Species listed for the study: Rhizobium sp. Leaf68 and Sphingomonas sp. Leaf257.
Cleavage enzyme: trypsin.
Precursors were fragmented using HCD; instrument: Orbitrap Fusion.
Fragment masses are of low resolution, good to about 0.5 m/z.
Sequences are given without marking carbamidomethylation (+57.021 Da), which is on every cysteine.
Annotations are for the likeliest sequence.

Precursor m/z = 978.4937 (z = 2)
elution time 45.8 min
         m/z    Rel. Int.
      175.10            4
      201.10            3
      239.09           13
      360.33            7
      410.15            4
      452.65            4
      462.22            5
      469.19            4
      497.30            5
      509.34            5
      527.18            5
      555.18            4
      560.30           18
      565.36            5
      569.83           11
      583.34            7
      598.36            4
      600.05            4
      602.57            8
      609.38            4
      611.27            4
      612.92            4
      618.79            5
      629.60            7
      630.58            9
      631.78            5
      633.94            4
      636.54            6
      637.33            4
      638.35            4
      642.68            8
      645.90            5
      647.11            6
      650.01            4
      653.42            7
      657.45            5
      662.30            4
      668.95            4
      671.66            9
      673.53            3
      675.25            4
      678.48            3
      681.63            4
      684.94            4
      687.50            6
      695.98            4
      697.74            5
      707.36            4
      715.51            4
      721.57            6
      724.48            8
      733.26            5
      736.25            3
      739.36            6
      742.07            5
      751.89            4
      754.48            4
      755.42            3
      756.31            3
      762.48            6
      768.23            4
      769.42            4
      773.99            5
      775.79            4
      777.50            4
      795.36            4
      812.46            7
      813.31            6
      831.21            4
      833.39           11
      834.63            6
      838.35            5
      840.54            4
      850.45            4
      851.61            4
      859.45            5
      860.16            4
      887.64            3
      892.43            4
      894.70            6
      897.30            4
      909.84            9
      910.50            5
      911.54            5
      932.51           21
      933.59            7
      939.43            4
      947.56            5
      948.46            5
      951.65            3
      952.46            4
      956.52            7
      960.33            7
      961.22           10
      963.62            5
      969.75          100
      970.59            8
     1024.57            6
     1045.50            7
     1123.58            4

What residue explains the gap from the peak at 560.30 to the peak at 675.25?
The gap equals 114.95 and corresponds to aspartate (D), which has a residue mass of 115.03.

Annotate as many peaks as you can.
y1 175.10, y5 560.30, y6 675.25, y8 833.39, y9 932.51, y10 1045.50, y18(2+) 909.84, b2 239.09, b4 410.15, b5 497.30, b7 739.36, b10 1024.57, b11 1123.58, a5 469.19, a8 812.46, precursor-18(2+) 969.75, y9 M+1 933.59

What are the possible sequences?
HTGNSELTAIVTGDAEKGR (confident)